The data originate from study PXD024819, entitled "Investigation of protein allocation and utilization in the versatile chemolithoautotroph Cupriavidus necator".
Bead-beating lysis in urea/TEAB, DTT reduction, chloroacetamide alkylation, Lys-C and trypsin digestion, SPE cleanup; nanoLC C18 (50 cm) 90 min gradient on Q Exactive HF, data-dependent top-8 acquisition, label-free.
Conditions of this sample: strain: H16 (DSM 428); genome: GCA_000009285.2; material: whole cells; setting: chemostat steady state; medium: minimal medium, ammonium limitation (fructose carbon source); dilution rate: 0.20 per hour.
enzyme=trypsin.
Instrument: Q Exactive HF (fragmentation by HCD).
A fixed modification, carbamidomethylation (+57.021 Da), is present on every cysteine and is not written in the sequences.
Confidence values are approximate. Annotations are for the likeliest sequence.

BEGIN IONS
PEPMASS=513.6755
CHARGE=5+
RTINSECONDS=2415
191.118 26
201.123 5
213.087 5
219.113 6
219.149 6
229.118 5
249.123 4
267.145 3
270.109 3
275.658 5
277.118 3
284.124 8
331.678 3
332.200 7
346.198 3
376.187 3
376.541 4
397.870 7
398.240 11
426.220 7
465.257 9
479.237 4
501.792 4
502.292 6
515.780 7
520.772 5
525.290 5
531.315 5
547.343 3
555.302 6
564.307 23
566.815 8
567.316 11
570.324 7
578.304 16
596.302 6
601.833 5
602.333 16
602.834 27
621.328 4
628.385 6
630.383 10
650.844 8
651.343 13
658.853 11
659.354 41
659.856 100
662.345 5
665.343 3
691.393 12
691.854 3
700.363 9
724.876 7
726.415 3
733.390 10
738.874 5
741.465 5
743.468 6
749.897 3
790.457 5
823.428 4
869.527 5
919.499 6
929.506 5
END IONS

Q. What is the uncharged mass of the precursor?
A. Subtract 1.00728 from the m/z and multiply the result by 5: 2563.341 Da.

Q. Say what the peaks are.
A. {"y4": 426.220, "y5 +V": 525.290, "y6 +H": 662.345, "y6^2+": 331.678, "y9 +GPL": 929.506, "y9^2+": 465.257, "y10^2+ +T": 515.780, "y11^2+ +P": 564.307, "y11^3+": 376.541, "y12^2+ +N": 621.328, "y14^2+ +SA": 700.363, "y15^2+ +V": 749.897, "y16^2+ +F": 823.428, "b5": 479.237, "b6 +V": 578.304, "b7 +L": 691.393, "b7^2+": 346.198, "b8 +V": 790.457, "b9 +E": 919.499, "y11-18^2+": 555.302, "y14-17^2+": 691.854, "VEF internal": 376.187}

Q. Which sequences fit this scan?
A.
1. GVHGQVLVEFVSANPTGPLHVGHGR	very strong
Likely also present: KPVVGFIAGVTAPPGK/3 at m/z 513.31, with y4 398.240, y6 570.324, b6 628.385, y8 726.415, b7 741.465, b9 869.527